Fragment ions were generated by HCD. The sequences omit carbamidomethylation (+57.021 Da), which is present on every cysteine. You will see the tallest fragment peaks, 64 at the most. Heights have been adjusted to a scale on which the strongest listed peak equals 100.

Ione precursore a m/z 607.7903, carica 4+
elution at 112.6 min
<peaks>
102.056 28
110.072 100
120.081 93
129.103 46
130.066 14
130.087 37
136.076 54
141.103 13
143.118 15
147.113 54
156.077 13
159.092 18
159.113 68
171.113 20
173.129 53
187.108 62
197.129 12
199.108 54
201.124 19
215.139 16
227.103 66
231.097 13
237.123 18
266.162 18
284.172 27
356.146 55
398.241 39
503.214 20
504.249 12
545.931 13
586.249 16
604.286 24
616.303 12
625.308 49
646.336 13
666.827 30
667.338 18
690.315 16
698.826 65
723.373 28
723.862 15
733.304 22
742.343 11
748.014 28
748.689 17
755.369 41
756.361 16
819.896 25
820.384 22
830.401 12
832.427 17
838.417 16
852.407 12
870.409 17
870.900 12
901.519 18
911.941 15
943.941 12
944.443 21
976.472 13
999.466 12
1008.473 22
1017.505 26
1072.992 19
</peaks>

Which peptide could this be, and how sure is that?
VSPEEFTEIM(ox)NQREQFYHK, 99%

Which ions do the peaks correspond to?
102.056 → immonium E
110.072 → immonium H
120.081 → immonium F
129.103 → y1-H2O
130.087 → y1-NH3
136.076 → immonium Y
147.113 → y1
159.113 → a2
187.108 → b2
199.108 → internal PE-CO
227.103 → internal PE
231.097 → internal TE
266.162 → y2-H2O
284.172 → y2
356.146 → internal PEE
503.214 → internal PEEF
616.303 → y9-H2O^2
625.308 → y9^2
666.827 → y10-CH4SO^2
690.315 → y10-NH3^2
698.826 → y10^2
723.373 → y11-CH4SO^2
733.304 → internal PEEFTE
748.014 → y17^3
755.369 → y11^2
819.896 → y12^2
838.417 → y13-CH4SO^2
870.409 → y13^2
943.941 → y14^2
944.443 → y14^2+i
976.472 → y15-CH4SO^2
999.466 → y15-H2O^2
1008.473 → y15^2
1072.992 → b17^2

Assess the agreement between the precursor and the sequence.
The m/z calculates to 607.7864, so the error is +6.4 ppm.

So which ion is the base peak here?
m/z 110.072: immonium H, the immonium ion of histidine.

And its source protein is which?
Hydroxymethylglutaryl-CoA synthase, mitochondrial (HMGCS2, P54868), residues 455 to 473.

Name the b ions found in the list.
b2 and b17.